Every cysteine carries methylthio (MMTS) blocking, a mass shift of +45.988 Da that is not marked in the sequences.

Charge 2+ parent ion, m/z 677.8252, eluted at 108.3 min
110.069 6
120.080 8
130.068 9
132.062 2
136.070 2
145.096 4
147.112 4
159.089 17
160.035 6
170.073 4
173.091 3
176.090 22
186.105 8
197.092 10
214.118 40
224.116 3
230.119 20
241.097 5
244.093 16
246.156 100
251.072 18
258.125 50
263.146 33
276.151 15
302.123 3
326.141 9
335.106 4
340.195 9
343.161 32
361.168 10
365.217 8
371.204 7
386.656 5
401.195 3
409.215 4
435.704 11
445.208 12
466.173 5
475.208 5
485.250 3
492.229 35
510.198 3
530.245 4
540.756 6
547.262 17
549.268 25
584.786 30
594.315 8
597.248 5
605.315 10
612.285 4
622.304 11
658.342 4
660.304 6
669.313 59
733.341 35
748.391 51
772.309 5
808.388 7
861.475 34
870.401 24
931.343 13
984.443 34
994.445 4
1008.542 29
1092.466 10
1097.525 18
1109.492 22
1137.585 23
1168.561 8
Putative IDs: {"WAINHWWDAR": "very strong, 99%"}
Calculated monoisotopic mass: 1353.6367 Da
Matched intensity: 46%
Bonds covered: 7 of 9
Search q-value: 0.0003
Protein: Venom allergen/ancylostoma secreted protein-like 6 (G4XWX3)
Organism: Heligmosomoides polygyrus
Precursor neutral mass: 1353.636 Da
Order not fixed by the main ion series: W7-D8, A9-R10
Ions assigned: 159.089 (imm. W), 246.156 (y2), 258.125 (b2), 371.204 (b3), 435.704 (y6++), 485.250 (b4), 540.756 (y8-NH3++), 547.262 (y4), 549.268 (y8++), 584.786 (y9++), 594.315 (a5), 622.304 (b5), 669.313 (parent-NH3++), 733.341 (y5), 808.388 (b6), 870.401 (y6), 984.443 (y7), 1092.466 (b8-NH3), 1097.525 (y8), 1109.492 (b8), 1168.561 (y9)

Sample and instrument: The sample comes from Heligmosomoides polygyrus bakeri. The enzyme used for digestion was trypsin. Instrument for these spectra: LTQ Orbitrap Elite.